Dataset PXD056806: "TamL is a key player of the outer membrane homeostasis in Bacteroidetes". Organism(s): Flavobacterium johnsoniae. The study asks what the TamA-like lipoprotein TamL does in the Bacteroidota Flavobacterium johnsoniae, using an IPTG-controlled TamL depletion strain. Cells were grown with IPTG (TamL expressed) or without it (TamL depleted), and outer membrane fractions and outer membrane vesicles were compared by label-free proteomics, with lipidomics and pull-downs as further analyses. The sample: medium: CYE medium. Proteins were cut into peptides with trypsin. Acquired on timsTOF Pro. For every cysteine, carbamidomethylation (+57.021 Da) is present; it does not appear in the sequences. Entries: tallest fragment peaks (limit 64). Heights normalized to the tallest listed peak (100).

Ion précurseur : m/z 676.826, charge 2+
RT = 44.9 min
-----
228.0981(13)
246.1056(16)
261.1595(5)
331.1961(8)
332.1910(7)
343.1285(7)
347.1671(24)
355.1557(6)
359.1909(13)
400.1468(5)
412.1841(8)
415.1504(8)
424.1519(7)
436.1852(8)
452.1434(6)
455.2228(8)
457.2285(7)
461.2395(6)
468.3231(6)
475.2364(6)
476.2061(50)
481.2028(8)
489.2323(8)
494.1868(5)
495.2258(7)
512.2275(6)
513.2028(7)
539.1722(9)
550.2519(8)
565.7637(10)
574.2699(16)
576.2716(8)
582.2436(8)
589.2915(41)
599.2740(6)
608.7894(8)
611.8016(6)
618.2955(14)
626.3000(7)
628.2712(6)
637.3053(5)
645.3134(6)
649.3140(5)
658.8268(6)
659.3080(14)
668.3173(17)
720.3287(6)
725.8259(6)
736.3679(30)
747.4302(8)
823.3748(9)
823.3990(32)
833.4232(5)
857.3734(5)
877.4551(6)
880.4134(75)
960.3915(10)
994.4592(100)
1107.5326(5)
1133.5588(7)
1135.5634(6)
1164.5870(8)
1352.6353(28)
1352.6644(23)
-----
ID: TSGLNGSFIEGDR (0.99)
Modifications: none
Elemental formula: C56H89N17O22
Calculated monoisotopic mass: 1351.6368 Da
Intensity explained: 61%
Species: Flavobacterium johnsoniae
Neutral mass: 1351.637 Da
Peak labels: b3-H2O (228.0981); b3 (246.1056); FI internal (261.1595); a4 (331.1961); y3 (347.1671); b4 (359.1909); b5-H2O (455.2228); y4 (476.2061); y11-NH3(2+) (574.2699); y5 (589.2915); b7-H2O (599.2740); y12(2+) (626.3000); prec-NH3(2+) (668.3173); y6 (736.3679); y7 (823.3990); b9 (877.4551); y8 (880.4134); y9 (994.4592); y10 (1107.5326); y11 (1164.5870); prec (1352.6353)